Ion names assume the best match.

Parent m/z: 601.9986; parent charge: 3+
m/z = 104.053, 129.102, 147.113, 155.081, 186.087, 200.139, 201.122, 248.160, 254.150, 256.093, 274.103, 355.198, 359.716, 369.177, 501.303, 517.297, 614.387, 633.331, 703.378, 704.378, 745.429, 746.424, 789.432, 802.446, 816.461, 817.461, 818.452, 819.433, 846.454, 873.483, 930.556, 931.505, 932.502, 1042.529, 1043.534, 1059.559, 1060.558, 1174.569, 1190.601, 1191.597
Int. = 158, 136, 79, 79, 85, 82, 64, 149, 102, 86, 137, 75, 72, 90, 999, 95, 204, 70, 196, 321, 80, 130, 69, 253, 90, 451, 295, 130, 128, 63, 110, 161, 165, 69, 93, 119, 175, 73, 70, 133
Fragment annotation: 147.113 is y_1 +K; 248.160 is y_2 +T; 501.303 is y_5 +PGV; 614.387 is y_6 +I; 745.429 is y_7 +M; 802.446 is y_8 +G; 873.483 is y_9 +A; 201.122 is b_2 +IS; 633.331 is b_5 +FRE; 746.424 is b_6 +L; 817.461 is b_7 +A; 931.505 is b_8 +N; 1059.559 is b_10 +AG; 1190.601 is b_11 +M; 129.102 is y_1-H2O; 1042.529 is b_10-NH3; 155.081 is internal PG; 186.087 is internal AN; 254.150 is internal PGV; 355.198 is internal PGVT; 104.053 is imm(M); 932.502 is b_8 isotope
Sequence: ISFRELANAGMIPGVTK (high)
Modified residues: none | Calculated monoisotopic mass: 1802.9713 Da | Precursor error: +1.5 ppm | Intensity explained: 61% | Species: Akkermansia muciniphila | Neutral mass: 1802.974 Da
Likely co-fragmented peptide: DGTLLWAGEIK [z=2] - 274.103 is b_3; 517.297 is y_5; 703.378 is y_6; 816.461 is y_7

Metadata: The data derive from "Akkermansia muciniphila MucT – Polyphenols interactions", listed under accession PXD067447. Taxon: Akkermansia muciniphila ATCC BAA-835. Experimental condition: strain: MucT (ATCC BAA-835); material: cells; medium: basal medium; treatment: vehicle control; time: 21 h. Proteolytic enzyme: trypsin. Instrument and fragmentation method: Orbitrap Exploris 480, HCD.